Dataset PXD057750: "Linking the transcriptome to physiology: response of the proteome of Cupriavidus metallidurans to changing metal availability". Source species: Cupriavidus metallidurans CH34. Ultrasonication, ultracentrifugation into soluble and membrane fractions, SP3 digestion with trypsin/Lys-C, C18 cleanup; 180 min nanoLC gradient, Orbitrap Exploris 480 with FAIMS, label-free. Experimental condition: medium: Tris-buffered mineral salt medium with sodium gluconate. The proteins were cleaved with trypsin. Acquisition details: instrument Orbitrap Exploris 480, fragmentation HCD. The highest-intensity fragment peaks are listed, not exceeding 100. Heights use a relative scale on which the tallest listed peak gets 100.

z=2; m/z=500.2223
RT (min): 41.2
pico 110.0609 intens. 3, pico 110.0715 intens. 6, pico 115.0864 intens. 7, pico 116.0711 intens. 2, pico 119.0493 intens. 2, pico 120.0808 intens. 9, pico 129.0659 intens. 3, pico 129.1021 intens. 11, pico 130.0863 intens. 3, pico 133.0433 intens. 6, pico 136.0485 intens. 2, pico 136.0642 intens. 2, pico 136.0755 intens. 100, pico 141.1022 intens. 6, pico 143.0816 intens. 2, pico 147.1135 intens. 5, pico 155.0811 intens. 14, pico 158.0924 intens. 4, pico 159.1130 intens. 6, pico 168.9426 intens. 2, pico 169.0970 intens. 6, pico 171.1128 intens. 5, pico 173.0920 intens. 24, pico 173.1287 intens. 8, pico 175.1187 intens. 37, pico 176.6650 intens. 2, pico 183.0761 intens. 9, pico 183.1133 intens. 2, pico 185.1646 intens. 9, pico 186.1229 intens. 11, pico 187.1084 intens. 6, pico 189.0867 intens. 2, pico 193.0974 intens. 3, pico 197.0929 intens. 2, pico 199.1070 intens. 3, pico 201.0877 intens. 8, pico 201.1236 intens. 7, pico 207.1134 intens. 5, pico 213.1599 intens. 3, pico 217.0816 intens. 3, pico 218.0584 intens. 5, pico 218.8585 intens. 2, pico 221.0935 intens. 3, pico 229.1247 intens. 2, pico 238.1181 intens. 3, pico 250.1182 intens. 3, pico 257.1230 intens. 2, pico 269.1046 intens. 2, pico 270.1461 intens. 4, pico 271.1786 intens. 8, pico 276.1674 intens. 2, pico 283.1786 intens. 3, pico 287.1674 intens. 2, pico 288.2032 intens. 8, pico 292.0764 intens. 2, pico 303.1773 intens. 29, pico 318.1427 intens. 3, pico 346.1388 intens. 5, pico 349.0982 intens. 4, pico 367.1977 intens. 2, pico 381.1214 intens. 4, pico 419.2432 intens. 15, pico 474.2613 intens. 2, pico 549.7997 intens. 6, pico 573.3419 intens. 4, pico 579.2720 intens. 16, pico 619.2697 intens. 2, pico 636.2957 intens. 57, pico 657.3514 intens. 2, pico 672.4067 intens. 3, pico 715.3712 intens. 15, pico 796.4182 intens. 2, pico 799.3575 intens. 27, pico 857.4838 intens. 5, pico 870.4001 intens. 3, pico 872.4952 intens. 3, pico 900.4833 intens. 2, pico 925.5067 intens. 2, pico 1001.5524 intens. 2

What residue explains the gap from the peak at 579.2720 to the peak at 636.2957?
The gap equals 57.0237 and corresponds to glycine (G), which has a residue mass of 57.0215.

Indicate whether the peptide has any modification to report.
Yes, report carbamidomethylation on C5.

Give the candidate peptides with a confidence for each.
EAYGC[Carbamidomethyl]MIR
Match confidence: almost certain, 99%

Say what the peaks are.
{"133.0433": "immonium C(cam)", "136.0755": "immonium Y", "158.0924": "y1-NH3", "173.0920": "a2", "175.1187": "y1", "183.0761": "b2-H2O", "193.0974": "internal YG-CO", "201.0877": "b2", "218.0584": "internal GC[Carbamidomethyl]", "221.0935": "internal YG", "271.1786": "y2-NH3", "288.2032": "y2", "292.0764": "internal C[Carbamidomethyl]M", "346.1388": "b3-H2O", "349.0982": "internal GC[Carbamidomethyl]M", "381.1214": "internal YGC[Carbamidomethyl]", "419.2432": "y3", "579.2720": "y4", "619.2697": "y5-NH3", "636.2957": "y5", "799.3575": "y6", "870.4001": "y7"}